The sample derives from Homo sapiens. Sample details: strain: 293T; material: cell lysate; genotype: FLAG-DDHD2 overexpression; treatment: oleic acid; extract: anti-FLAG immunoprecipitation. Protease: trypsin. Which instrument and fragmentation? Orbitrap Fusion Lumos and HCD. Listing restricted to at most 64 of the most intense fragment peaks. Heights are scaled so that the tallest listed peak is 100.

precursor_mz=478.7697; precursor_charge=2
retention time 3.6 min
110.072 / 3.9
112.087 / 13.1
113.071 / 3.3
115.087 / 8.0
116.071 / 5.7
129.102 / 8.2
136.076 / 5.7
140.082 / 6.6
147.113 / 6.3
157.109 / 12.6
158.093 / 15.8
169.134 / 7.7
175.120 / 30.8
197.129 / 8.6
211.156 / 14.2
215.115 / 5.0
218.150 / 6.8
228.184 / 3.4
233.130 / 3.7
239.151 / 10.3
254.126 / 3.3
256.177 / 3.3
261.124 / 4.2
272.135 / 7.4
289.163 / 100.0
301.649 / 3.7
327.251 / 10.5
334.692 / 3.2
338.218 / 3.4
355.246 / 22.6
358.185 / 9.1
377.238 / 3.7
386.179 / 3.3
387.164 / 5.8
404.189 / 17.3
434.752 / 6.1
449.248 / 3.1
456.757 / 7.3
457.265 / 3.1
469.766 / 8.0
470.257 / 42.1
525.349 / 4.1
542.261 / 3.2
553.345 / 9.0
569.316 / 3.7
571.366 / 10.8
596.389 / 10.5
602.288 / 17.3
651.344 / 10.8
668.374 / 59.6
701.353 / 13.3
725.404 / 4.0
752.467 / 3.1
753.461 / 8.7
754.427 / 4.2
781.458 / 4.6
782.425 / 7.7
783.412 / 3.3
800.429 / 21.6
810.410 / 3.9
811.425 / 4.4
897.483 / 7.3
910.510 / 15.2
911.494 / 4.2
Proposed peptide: RVVPTDGGR
Confidence: 99%
PTMs: none; Monoisotopic mass: 955.5199 Da; Share of listed intensity explained: 72%; Backbone bonds with an ion: 7 of 8; From protein: Triacylglycerol hydrolase DDHD2 (DDHD2, O94830); Position in protein: 80-88; Species: Homo sapiens; Precursor neutral mass: 955.525 Da
Ions assigned: 112.087 -> immonium R-NH3, 157.109 -> y_1-H2O, 158.093 -> y_1-NH3, 169.134 -> internal VP-CO, 175.120 -> y_1, 197.129 -> internal VP, 215.115 -> y_2-NH3, 228.184 -> a_2, 239.151 -> b_2-NH3, 256.177 -> b_2, 272.135 -> y_3-NH3, 289.163 -> y_3, 301.649 -> y_6(2+), 327.251 -> a_3, 334.692 -> b_6(2+), 338.218 -> b_3-NH3, 355.246 -> b_3, 386.179 -> y_4-H2O, 387.164 -> y_4-NH3, 404.189 -> y_4, 469.766 -> p-H2O(2+), 470.257 -> p-NH3(2+), 525.349 -> a_5, 553.345 -> b_5, 602.288 -> y_6, 651.344 -> b_6-NH3, 668.374 -> b_6, 701.353 -> y_7, 725.404 -> b_7, 754.427 -> a_8, 782.425 -> b_8, 783.412 -> y_8-NH3, 800.429 -> y_8